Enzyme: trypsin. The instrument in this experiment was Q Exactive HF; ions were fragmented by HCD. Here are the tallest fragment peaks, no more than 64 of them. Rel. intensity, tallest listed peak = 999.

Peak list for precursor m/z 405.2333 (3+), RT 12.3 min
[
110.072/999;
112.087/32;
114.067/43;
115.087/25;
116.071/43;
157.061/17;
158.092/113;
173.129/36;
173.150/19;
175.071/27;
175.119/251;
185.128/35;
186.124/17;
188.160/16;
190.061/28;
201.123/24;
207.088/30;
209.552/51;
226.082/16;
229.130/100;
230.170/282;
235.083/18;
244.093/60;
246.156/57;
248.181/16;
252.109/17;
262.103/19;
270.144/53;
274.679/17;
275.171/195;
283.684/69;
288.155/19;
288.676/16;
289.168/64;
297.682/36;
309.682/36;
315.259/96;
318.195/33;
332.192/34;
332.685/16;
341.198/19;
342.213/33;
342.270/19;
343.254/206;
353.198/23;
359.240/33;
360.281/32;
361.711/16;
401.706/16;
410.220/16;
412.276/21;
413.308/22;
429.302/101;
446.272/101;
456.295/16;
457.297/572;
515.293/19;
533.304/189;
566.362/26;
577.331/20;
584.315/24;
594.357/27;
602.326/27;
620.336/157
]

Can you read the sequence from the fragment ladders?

The 3+ precursor ion, m/z 405.2333, has neutral mass 1212.678 Da.

In the y series, reading runs from the C-terminus and begins at water plus a proton (19.018):
y1 175.119: +156.101 = R
y2 246.156: +71.037 = A
y3 359.240: +113.084 = L/I
y4 446.272: +87.032 = S
y5 533.304: +87.032 = S
y6 620.336: +87.032 = S
Spacing between the final y ion and MH+: 593.35 = an unread stretch

The b-ion series, read from the N-terminus, with a start of 1.007 (one proton):
b1 343.254: +342.247 = L/I with the terminal +229.16
b2 457.297: +114.043 = N
b3 594.357: +137.060 = H

Spectrum assigned to (+229.16)-INHSSSLAR (calc. 1212.678 Da). Note that the steps do not separate L from I.

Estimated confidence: 99%
Peak identities:
110.072: immonium H
112.087: immonium R-17
157.061: int(SS-18)
158.092: y(1)-17
173.129: int(SL-28)
175.071: int(SS)
175.119: y(1)
185.128: int(LA)
201.123: int(SL)
229.130: y(2)-17
230.170: whole tag
244.093: int(SSS-18)
246.156: y(2)
252.109: int(NH)
262.103: int(SSS)
270.144: int(SSL-18)
288.155: int(SSL)
288.676: b(3)-18(2+)
289.168: b(3)-17(2+)
297.682: b(3)(2+)
315.259: a(1)
332.192: b(4)-18(2+)
332.685: b(4)-17(2+)
341.198: b(4)(2+)
342.213: y(3)-17
343.254: b(1)
359.240: y(3)
429.302: a(2)
446.272: y(4)
457.297: b(2)
515.293: y(5)-18
533.304: y(5)
566.362: a(3)
577.331: b(3)-17
594.357: b(3)
602.326: y(6)-18
620.336: y(6)